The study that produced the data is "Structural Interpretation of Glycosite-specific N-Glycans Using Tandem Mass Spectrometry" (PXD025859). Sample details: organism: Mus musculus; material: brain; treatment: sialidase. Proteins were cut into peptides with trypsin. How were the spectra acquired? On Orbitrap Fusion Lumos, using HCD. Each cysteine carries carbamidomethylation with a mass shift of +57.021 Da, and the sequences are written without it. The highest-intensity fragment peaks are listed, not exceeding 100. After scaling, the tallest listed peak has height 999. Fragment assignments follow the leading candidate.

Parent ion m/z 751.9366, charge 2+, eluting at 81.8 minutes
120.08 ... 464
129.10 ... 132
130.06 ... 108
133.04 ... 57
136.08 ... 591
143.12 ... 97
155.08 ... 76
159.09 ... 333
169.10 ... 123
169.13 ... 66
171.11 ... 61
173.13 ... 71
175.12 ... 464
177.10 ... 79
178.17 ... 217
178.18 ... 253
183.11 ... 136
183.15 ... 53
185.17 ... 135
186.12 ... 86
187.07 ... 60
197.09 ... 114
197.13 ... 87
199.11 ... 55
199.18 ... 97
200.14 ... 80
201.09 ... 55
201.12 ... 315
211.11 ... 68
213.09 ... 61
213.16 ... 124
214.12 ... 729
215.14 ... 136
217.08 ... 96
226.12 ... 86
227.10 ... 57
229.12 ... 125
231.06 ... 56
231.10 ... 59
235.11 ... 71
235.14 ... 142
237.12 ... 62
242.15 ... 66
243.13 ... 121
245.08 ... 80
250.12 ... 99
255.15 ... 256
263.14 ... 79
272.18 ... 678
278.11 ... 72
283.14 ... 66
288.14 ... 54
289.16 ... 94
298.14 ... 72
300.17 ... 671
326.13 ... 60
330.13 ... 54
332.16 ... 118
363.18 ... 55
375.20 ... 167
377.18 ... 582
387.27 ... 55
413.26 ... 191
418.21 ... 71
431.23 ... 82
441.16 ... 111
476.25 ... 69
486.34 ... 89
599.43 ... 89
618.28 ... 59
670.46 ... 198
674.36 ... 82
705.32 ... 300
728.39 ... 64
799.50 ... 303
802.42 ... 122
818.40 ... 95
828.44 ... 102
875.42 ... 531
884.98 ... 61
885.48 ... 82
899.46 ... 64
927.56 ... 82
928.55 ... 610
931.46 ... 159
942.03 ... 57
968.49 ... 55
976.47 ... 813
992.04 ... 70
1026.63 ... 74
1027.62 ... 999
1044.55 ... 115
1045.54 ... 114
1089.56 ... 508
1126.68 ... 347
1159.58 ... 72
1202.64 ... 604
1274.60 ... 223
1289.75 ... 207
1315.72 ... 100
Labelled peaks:
ion	m/z
y1	175.12
y3	387.27
y4	486.34
y5	599.43
y6	670.46
y7	799.50
y8	928.55
y9	1027.62
y10	1126.68
y11	1289.75
b2	214.12
b3	377.18
b4	476.25
b2-17	197.09
a2	186.12
int(Q[+0.9840]EA)	330.13
Y immonium	136.08
Match: VNYVVQ[+0.9840]EAIVVIR
Estimated confidence: almost certain
Could also be: n/a
PTMs: deamidation on Q6
Molecular formula: C69H115N17O20
Mass error: +5.5 ppm
Share of listed intensity explained: 31%
Backbone bonds with an ion: 10 of 12
Stretches of unproven order: V1-N2, V11-I12